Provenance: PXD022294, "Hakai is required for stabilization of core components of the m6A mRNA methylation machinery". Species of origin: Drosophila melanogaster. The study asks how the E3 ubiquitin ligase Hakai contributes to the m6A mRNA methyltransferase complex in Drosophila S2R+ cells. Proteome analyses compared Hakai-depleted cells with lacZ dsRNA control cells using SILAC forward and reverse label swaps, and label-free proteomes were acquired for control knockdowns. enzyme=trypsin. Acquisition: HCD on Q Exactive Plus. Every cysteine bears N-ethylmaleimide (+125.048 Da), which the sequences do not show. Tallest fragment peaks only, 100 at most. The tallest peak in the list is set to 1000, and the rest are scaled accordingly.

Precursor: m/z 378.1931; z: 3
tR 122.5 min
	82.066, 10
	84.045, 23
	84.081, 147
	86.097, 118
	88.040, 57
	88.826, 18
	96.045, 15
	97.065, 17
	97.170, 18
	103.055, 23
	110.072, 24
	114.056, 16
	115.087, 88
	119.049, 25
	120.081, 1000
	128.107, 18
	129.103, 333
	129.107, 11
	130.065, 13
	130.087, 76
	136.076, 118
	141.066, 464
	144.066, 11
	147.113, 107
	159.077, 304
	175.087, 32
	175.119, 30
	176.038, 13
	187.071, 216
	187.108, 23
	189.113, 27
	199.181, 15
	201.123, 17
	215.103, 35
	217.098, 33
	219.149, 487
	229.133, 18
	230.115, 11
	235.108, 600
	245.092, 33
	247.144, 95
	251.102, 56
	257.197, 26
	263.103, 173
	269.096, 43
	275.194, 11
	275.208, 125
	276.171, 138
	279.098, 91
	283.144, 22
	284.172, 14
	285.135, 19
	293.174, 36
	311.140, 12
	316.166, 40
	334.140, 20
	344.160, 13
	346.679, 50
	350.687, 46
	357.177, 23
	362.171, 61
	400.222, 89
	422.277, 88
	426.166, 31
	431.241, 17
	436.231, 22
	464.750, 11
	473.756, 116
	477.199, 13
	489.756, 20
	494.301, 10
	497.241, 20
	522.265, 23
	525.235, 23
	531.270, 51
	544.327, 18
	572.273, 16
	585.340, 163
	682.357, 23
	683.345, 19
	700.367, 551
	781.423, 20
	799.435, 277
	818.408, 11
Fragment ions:
m/z 147.113: y1
m/z 275.208: y2
m/z 422.277: y3
m/z 585.340: y4
m/z 293.174: y4 2+
m/z 700.367: y5
m/z 350.687: y5 2+
m/z 799.435: y6
m/z 400.222: y6 2+
m/z 473.756: y7 2+
m/z 531.270: y8 2+
m/z 187.071: b2
m/z 334.140: b3
m/z 129.103: y1-H2O
m/z 130.087: y1-NH3
m/z 257.197: y2-H2O
m/z 682.357: y5-H2O
m/z 683.345: y5-NH3
m/z 781.423: y6-H2O
m/z 464.750: y7-H2O 2+
m/z 522.265: y8-H2O 2+
m/z 159.077: a2
m/z 187.108: int. VD-CO
m/z 215.103: int. VD
m/z 219.149: int. FV-CO
m/z 235.108: int. DF-CO
m/z 247.144: int. FV
m/z 251.102: int. DY-CO
m/z 263.103: int. DF
m/z 276.171: int. FK
m/z 279.098: int. DY
m/z 283.144: int. YF-CO
m/z 311.140: int. YF
m/z 362.171: int. DFV
m/z 426.166: int. DYF
m/z 477.199: int. DFVD
m/z 525.235: int. FVDY
m/z 84.081: imm(K-NH3)
m/z 88.040: imm(D)
m/z 120.081: imm(F)
m/z 136.076: imm(Y)
Likeliest peptide: ADFVDYFKK (confident)
Modifications: none
Elemental formula: C55H77N11O15
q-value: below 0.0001
Measured neutral mass: 1131.557 Da
Order not fixed by the main ion series: none